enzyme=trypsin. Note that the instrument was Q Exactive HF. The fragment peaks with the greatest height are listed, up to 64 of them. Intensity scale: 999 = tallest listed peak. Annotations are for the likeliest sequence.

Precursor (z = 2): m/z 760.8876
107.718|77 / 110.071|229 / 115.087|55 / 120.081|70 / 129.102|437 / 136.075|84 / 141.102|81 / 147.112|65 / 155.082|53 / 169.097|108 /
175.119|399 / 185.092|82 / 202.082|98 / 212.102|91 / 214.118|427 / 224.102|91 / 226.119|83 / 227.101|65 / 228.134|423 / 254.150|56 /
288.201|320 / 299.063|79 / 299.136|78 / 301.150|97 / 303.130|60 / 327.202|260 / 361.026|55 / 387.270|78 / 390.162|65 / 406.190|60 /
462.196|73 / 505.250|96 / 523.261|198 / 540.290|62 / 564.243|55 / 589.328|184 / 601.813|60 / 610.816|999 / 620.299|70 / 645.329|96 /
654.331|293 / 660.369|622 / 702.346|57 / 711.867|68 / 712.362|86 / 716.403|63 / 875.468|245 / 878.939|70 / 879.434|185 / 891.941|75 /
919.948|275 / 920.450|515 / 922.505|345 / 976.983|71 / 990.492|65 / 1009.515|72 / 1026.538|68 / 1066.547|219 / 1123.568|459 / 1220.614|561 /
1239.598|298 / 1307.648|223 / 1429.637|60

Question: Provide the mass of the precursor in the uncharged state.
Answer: Subtract 1.00728 from the m/z and multiply the result by 2: 1519.761 Da.

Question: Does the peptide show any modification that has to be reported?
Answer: None.

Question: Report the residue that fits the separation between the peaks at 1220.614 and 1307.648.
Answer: The observed gap, 87.034, agrees with the residue mass of serine (S), 87.032.

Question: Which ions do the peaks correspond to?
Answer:
  610.816 y12++
  660.369 y6
  1220.614 y12
  1123.568 y11
  214.118 b2
  175.119 y1
  922.505 y8
  654.331 y13++
  1307.648 y13
  1066.547 y10
  589.328 y5
  202.082 internal NS
  301.150 b3
  645.329 y13-H2O++
  212.102 internal PGG
  136.075 immonium Y
  185.092 internal SP
  299.136 internal NSP
  387.270 y3
  462.196 internal PGGSY
  1009.515 y9
  601.813 y12-H2O++
  702.346 y14-H2O++
  155.082 internal PG

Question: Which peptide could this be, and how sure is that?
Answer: VNSPGGSYVASDLVR [very strong]

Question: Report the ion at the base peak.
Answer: The peak at m/z 610.816 is the ion y12++, which here means the last 12 residues (PGGSYVASDLVR), charge 2+.

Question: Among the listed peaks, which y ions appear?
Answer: y1, y3, y5, y6, y8, y9, y10, y11, y12 and y13.